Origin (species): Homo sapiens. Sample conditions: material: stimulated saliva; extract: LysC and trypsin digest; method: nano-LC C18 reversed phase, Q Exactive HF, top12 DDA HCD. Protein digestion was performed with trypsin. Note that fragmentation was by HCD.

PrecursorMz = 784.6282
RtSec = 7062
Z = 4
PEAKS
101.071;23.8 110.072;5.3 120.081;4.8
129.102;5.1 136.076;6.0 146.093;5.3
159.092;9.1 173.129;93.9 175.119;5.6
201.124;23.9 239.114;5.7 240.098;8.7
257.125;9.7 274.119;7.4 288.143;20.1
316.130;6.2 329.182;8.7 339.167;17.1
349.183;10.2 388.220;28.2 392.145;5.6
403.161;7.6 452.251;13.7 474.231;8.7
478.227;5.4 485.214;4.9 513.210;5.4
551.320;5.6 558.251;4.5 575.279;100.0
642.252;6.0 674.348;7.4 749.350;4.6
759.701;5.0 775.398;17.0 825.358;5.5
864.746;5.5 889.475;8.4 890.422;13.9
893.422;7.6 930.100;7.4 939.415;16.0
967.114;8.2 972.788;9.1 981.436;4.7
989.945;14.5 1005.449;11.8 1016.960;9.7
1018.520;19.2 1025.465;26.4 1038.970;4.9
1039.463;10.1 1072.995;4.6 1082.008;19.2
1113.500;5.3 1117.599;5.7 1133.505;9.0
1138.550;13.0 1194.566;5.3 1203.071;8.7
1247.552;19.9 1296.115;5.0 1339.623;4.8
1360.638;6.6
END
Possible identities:
  SLQQSWELLATHENHLNQDDTVPESSR isolated at M+1	90%
Modified residues: none
Formula: C132H204N40O49
Cleavages seen: 22 of 26
Source protein: Periplakin (PPL, O60437)
Protein positions: 620-646
Neutral mass: 3134.484 Da (M+1 peak)
Order not shown by the fragments: S1-L2, H12-N14
Peak identities:
101.071 → Imm-Q
110.072 → Imm-H
159.092 → Imm-W
173.129 → a2
175.119 → y1
201.124 → b2
239.114 → internal-TH
257.125 → internal-QQ
274.119 → internal-SW
288.143 → y5²⁺
316.130 → internal-WE
329.182 → b3
349.183 → y3
403.161 → internal-SWE
478.227 → y4
558.251 → y5-NH3
575.279 → y5
674.348 → y6
749.350 → y13²⁺
775.398 → y7
890.422 → y8
893.422 → y23³⁺
939.415 → y16²⁺
981.436 → y17-NH3²⁺
989.945 → y17²⁺
1005.449 → y9
1016.960 → y18-NH3²⁺
1025.465 → y18²⁺
1072.995 → y19-H2O²⁺
1082.008 → y19²⁺
1133.505 → y10
1138.550 → y20²⁺
1194.566 → y21-NH3²⁺
1203.071 → y21²⁺
1247.552 → y11
1296.115 → y22²⁺
1339.623 → y23²⁺
1360.638 → y12